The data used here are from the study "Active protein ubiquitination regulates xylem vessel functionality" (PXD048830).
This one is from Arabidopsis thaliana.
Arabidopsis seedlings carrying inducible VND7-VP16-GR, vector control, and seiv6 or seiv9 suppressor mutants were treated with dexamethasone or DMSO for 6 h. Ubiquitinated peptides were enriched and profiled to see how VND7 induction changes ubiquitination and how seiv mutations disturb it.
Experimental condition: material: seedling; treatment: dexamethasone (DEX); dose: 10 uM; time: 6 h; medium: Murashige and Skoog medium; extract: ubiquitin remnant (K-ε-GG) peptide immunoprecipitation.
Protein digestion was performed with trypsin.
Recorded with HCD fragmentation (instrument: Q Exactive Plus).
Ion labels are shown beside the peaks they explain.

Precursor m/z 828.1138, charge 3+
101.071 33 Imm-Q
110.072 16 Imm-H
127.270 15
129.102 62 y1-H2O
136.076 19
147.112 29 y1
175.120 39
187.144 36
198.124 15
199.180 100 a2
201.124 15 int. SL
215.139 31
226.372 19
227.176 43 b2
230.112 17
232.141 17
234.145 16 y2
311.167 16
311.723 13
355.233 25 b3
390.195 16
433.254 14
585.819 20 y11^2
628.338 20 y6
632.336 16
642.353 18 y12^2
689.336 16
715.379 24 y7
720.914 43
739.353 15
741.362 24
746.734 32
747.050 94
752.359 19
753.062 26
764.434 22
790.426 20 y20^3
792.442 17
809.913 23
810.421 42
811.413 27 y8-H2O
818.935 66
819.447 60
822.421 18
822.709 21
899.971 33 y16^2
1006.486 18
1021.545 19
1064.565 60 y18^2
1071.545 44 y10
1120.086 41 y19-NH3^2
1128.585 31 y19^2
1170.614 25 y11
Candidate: LIQSK[+114.0429]TDGK[+114.0429]LVELNSHGSLSK
Match confidence: strong, 90%
Mods: a diglycine remnant of ubiquitin on K5 and a diglycine remnant of ubiquitin on K9
Molecular formula: C105H180N32O37
Theoretical neutral mass: 2481.3187 Da
Error: +0.3 ppm
Explained intensity: 45%
Backbone bonds with an ion: 11 of 20
Precursor neutral mass: 2481.320 Da